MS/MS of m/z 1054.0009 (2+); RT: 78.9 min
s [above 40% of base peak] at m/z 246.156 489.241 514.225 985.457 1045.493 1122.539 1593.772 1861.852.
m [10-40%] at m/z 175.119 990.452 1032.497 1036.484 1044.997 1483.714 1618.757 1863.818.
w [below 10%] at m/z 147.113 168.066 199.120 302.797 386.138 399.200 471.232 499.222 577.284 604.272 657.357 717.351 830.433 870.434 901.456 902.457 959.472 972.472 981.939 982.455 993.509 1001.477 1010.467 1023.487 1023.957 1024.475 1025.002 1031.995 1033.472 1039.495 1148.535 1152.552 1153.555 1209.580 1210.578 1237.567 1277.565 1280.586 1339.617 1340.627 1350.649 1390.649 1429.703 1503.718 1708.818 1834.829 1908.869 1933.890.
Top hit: (ac)-RAEDGSVIDYELIDQDAR (0.90)
Mass error: +0.3 ppm
Bonds covered: 13 of 17
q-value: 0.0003
From protein: Annexin A2 (Anxa2, P07356)
Position in protein: 179-196
Organism: Mus musculus
Measured neutral mass: 2105.987 Da
Order not fixed by the main ion series: A2-E3, G5-V7, Q15-D16
Peak annotations: 175.119 = y1; 199.120 = b1; 246.156 = y2; 399.200 = b3; 471.232 = y4-H2O; 489.241 = y4; 514.225 = b4; 604.272 = y5; 717.351 = y6; 830.433 = y7; 870.434 = b8; 959.472 = y8; 985.457 = b9; 1044.997 = p-H2O^2; 1045.493 = p-NH3^2; 1122.539 = y9; 1148.535 = b10; 1237.567 = y10; 1277.565 = b11; 1350.649 = y11; 1390.649 = b12; 1503.718 = b13; 1593.772 = y14; 1618.757 = b14; 1708.818 = y15; 1861.852 = b16; 1908.869 = y17

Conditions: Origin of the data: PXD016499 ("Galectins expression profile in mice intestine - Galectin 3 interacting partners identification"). The sample was obtained from Mus musculus. Recorded for this sample: strain: C57BL/6; material: jejunum enterocytes. Protease for the digest: trypsin. Fragment ions were generated by HCD.